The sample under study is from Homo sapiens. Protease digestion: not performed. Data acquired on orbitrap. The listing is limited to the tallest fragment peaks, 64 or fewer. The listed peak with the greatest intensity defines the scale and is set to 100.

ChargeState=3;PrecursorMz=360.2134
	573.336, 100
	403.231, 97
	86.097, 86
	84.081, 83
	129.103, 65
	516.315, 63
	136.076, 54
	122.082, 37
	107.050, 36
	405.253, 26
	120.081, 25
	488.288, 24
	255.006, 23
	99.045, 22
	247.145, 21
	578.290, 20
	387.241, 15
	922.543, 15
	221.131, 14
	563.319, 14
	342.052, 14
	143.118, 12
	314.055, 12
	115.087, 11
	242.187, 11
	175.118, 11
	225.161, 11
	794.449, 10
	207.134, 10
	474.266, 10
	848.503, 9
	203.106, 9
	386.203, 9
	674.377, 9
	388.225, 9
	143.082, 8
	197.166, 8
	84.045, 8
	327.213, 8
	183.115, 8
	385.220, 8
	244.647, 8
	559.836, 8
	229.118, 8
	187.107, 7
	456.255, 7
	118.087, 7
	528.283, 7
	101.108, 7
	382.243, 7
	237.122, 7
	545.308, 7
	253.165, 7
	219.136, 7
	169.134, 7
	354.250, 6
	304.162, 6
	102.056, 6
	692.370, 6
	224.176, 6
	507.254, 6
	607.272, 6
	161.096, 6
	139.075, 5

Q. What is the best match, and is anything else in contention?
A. KLYTGLREV, probability 99%

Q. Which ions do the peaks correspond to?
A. imm(E-H2O) at 84.045, imm(K-NH3) at 84.081, imm(L/I) at 86.097, a1 at 101.108, imm(E) at 102.056, y1 at 118.087, imm(Y) at 136.076, b2-H2O at 224.176, b2-NH3 at 225.161, y2-H2O at 229.118, b2 at 242.187, b4-H2O^2+ at 244.647, internal GLR at 327.213, y3-H2O at 385.220, y3-NH3 at 386.203, b3-H2O at 387.241, b3-NH3 at 388.225, y3 at 403.231, b3 at 405.253, internal GLRE at 456.255, b4-H2O at 488.288, y4 at 516.315, b5-H2O at 545.308, b5 at 563.319, y5 at 573.336

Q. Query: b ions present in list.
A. b2, b3 and b5.

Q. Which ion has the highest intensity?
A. Ion y5 is the peak at m/z 573.336: the last 5 residues (GLREV), charge 1+.

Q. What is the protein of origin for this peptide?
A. Cullin-3 (CUL3, Q13618), residues 72 to 80.

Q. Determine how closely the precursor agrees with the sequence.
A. Theoretical m/z 360.2134; mass error +0.1 ppm.